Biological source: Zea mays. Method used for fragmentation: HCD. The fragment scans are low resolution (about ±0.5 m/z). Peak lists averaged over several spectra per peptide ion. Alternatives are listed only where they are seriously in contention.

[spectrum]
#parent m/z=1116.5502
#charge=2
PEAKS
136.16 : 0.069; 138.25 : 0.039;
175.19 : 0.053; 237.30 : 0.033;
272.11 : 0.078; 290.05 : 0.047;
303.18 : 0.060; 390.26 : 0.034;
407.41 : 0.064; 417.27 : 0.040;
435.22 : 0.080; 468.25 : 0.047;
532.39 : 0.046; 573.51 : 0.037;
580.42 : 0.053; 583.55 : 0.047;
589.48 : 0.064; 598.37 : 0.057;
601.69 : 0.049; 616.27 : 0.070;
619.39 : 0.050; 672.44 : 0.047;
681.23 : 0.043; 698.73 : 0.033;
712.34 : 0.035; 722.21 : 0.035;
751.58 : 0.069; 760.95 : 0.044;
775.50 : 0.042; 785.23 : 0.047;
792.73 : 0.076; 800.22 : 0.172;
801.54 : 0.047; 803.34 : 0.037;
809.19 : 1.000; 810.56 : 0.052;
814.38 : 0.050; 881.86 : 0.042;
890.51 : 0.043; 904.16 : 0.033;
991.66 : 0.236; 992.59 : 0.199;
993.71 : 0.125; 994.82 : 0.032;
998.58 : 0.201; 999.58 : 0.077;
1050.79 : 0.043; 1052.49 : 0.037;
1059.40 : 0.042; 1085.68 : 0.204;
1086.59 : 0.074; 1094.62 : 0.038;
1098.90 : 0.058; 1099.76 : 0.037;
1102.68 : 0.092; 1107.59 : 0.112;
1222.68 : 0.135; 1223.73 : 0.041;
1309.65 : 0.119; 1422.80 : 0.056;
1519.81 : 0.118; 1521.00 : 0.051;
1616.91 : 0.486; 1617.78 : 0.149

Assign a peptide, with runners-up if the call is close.
TSTYYPPISHSPSPALTEQR
Probability: 99%

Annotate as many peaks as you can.
m/z 809.19: y15²⁺
m/z 1616.91: y15
m/z 1085.68: y10
m/z 998.58: y9
m/z 800.22: y15-H2O²⁺
m/z 1617.78: y15+i
m/z 1222.68: y11
m/z 1309.65: y12
m/z 1519.81: y14
m/z 1107.59: parent-H2O²⁺
m/z 435.22: b4-H2O
m/z 272.11: b3-H2O
m/z 999.58: y9+i
m/z 1086.59: y10+i
m/z 616.27: b5
m/z 136.16: imm(Y)
m/z 303.18: y2
m/z 598.37: b5-H2O
m/z 1422.80: y13
m/z 175.19: y1
m/z 1521.00: y14+i
m/z 814.38: y7
m/z 290.05: b3
m/z 890.51: y16²⁺
m/z 1223.73: y11+i